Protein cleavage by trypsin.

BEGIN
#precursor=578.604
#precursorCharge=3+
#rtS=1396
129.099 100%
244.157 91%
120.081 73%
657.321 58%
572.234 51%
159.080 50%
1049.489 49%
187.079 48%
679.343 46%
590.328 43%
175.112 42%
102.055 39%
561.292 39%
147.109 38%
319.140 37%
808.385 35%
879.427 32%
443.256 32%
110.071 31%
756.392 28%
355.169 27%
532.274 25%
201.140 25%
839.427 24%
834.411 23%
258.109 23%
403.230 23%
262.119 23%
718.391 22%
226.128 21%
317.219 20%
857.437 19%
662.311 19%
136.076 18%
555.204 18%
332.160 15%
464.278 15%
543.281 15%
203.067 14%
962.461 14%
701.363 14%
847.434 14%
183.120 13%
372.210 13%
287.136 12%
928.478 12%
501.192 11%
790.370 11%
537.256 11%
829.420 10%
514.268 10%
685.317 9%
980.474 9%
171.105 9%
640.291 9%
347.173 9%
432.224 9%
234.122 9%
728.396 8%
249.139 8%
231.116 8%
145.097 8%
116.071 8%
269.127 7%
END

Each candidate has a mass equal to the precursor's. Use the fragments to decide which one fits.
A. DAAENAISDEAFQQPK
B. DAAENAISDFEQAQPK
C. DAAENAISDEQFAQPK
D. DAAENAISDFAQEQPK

Answer C: DAAENAISDEQFAQPK. Matched b and y ion counts: 8 for A, 8 for B, 10 for C and 7 for D.

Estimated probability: 99%
Labelled peaks:
m/z 102.055: imm E
m/z 120.081: imm F
m/z 258.109: b(3)
m/z 347.173: internal-QFA
m/z 443.256: y(4)
m/z 501.192: b(5)
m/z 555.204: b(6)-NH3
m/z 572.234: b(6)
m/z 590.328: y(5)
m/z 657.321: a(7)
m/z 685.317: b(7)
m/z 701.363: y(6)-NH3
m/z 718.391: y(6)
m/z 829.420: y(7)-H2O
m/z 847.434: y(7)
m/z 962.461: y(8)
m/z 1049.489: y(9)